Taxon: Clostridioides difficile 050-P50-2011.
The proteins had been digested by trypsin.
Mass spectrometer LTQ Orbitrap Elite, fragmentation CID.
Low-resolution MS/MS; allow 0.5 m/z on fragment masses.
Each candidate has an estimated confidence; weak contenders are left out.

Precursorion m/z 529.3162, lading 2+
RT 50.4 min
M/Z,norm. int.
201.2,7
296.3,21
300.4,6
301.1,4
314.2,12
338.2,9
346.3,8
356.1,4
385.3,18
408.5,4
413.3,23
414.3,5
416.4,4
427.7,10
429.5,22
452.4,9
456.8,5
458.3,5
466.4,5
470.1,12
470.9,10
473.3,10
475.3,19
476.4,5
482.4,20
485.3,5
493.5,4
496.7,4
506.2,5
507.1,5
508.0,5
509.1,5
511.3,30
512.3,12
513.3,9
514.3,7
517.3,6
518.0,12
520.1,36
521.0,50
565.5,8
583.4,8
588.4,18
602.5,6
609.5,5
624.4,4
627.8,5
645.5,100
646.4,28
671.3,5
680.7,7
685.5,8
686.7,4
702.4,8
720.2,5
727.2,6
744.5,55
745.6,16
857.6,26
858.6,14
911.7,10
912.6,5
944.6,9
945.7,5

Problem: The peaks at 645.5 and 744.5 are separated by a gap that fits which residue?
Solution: The two peaks differ by 99.0; this matches valine (V), residue mass 99.1.

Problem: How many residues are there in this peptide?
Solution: The peptide has 10 residues.

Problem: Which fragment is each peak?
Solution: 201.2 b2, 296.3 b3-H2O, 314.2 b3 or y6-H2O 2+, 346.3 y3, 385.3 a4, 413.3 b4, 414.3 b4 iso1, 429.5 y8 2+, 452.4 b5-H2O, 458.3 y4-NH3, 475.3 y4, 476.4 y4 iso1, 520.1 precursor-H2O 2+, 565.5 b6-H2O, 583.4 b6, 588.4 y5, 645.5 y6, 646.4 y6 iso1, 744.5 y7, 745.6 y7 iso1, 857.6 y8, 858.6 y8 iso1, 911.7 b9, 912.6 b9 iso1, 944.6 y9, 945.7 y9 iso1

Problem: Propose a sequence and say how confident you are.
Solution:
- ISIVGLEAQK, probability 99%

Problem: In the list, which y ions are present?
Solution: y3, y4, y5, y6, y7, y8 and y9.

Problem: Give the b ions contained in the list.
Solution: b2, b4, b6 and b9.

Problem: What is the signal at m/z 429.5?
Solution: m/z: 429.5 | Ion: y8 2+ | Description: the last 8 residues (IVGLEAQK), charge 2+